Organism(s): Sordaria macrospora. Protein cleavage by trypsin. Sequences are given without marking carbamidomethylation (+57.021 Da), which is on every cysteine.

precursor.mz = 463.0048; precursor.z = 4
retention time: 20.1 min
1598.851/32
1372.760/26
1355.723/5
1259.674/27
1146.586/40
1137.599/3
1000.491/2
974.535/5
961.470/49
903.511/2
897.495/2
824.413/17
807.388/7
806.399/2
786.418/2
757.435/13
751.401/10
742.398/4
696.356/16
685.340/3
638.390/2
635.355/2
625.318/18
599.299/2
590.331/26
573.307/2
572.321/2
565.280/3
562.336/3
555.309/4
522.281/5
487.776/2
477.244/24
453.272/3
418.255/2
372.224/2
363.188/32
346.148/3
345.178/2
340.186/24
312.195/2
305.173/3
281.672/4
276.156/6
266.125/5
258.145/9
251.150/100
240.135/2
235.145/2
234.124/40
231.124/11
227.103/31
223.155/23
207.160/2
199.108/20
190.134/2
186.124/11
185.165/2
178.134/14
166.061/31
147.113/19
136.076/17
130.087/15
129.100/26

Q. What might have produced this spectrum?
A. LHPELLGKHQAYVSEK - very high

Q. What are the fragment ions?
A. y(1) at 147.113; y(2) at 276.156; y(3) at 363.188; y(5) at 625.318; y(6) at 696.356; y(7) at 824.413; y(8) at 961.470; y(10) at 1146.586; y(11) at 1259.674; y(12) at 1372.760; y(13)^2 at 751.401; y(14) at 1598.851; b(2) at 251.150; b(4) at 477.244; b(5) at 590.331; y(1)-NH3 at 130.087; y(2)-H2O at 258.145; y(3)-H2O at 345.178; y(7)-H2O at 806.399; y(7)-NH3 at 807.388; y(10)-NH3^2 at 565.280; y(12)-NH3 at 1355.723; y(13)-H2O^2 at 742.398; b(5)-H2O at 572.321; a(2) at 223.155; a(5) at 562.336; internal-GK at 186.124; internal-PE-CO at 199.108; internal-PE at 227.103; internal-HQ at 266.125; internal-PEL at 340.186; internal-PELL at 453.272; internal-PELLGK at 638.390; immonium Y at 136.076

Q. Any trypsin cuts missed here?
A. 1 skipped, after K8.